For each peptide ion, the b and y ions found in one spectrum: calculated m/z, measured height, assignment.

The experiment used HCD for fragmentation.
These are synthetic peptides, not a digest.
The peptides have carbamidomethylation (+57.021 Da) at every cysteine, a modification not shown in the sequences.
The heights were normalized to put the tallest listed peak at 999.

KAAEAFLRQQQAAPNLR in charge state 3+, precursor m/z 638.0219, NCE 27
175.119	70 y1;
200.139	120 b2;
271.176	60 b3;
400.219	50 b4;
444.259	30 b8++;
471.256	40 b5;
499.299	90 y4;
508.288	10 b9++;
570.336	60 y5;
572.317	40 b10++;
591.329	100 y10++;
618.325	20 b6;
636.346	60 b11++;
641.373	90 y6;
647.871	120 y11++;
671.865	30 b12++;
707.383	60 b13++;
721.405	250 y12++;
731.409	10 b7;
756.923	410 y13++;
769.432	40 y7;
812.931	30 b15++;
821.445	270 y14++;
856.963	909 y15++;
869.473	10 b16++;
892.482	999 y16++;
897.490	50 y8

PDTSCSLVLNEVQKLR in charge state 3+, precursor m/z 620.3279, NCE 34
175.119	220 y1;
213.087	460 b2;
288.203	130 y2;
314.135	200 b3;
322.216	50 y5++;
386.737	20 y6++;
401.167	80 b4;
416.298	170 y3;
443.759	150 y7++;
500.301	180 y8++;
544.357	470 y4;
549.835	100 y9++;
561.197	70 b5;
606.377	50 y10++;
643.425	490 y5;
648.229	250 b6;
649.893	100 y11++;
729.909	150 y12++;
761.313	330 b7;
772.468	370 y6;
773.424	210 y13++;
823.948	240 y14++;
860.382	250 b8;
881.462	260 y15++;
886.510	999 y7;
973.466	40 b9;
999.595	949 y8;
1087.509	20 b10;
1098.663	370 y9;
1211.747	80 y10;
1216.551	20 b11;
1298.779	90 y11;
1458.810	20 y12

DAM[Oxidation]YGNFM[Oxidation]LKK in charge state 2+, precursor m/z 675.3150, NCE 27
147.113	250 y1;
187.071	230 b2;
275.208	190 y2;
334.107	879 b3;
388.292	110 y3;
497.170	50 b4;
508.765	140 y8++;
535.327	90 y4;
554.192	30 b5;
582.283	999 y9++;
617.802	519 y10++;
668.234	30 b6;
682.396	120 y5;
796.439	190 y6;
815.303	60 b7;
853.460	899 y7;
962.338	40 b8;
1016.523	909 y8;
1075.422	40 b9;
1163.559	70 y9;
1203.517	20 b10

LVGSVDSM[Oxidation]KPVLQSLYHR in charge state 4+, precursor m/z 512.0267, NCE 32
175.119	250 y1;
213.160	437 b2;
238.124	83 y3++;
312.178	125 y2;
458.754	125 y7++;
463.255	83 y11+++;
475.241	770 y3;
492.266	83 y12+++;
530.608	104 y13+++;
556.814	187 y9++;
563.631	146 y14+++;
588.325	312 y4;
611.649	83 y16+++;
620.862	125 y10++;
675.357	812 y5;
694.379	104 y11++;
737.895	583 y12++;
795.409	999 y13++;
803.416	437 y6;
844.943	208 y14++;
916.500	208 y7;
916.970	104 y16++;
1030.524	83 b10;
1112.621	666 y9

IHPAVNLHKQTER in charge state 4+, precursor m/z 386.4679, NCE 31
175.119	480 y1;
251.150	999 b2;
266.812	20 y6+++;
304.162	80 y2;
316.679	20 b6++;
331.185	130 y5++;
399.714	539 y6++;
405.209	290 y3;
419.240	220 b4;
431.574	490 y11+++;
456.257	210 y7++;
477.260	30 y12+++;
513.278	290 y8++;
518.309	50 b5;
533.268	519 y4;
562.812	480 y9++;
598.331	689 y10++;
632.352	90 b6;
646.857	90 y11++;
661.363	559 y5;
798.422	270 y6;
911.506	60 y7;
1025.549	30 y8

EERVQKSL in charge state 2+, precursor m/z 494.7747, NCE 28
132.102	170 y1;
219.134	649 y2;
347.229	180 y3;
365.732	140 y6++;
429.227	999 b7++;
430.253	230 y7++;
514.262	130 b4;
642.321	719 b5;
770.416	989 b6

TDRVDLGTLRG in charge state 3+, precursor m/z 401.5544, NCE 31
217.082	30 b2;
232.140	60 y2;
294.143	90 b5++;
345.224	320 y3;
373.183	140 b3;
446.272	350 y4;
472.251	50 b4;
493.791	110 y9++;
503.294	829 y5;
551.304	210 y10++;
587.278	999 b5;
616.378	110 y6;
731.405	60 y7;
757.384	70 b7;
830.473	30 y8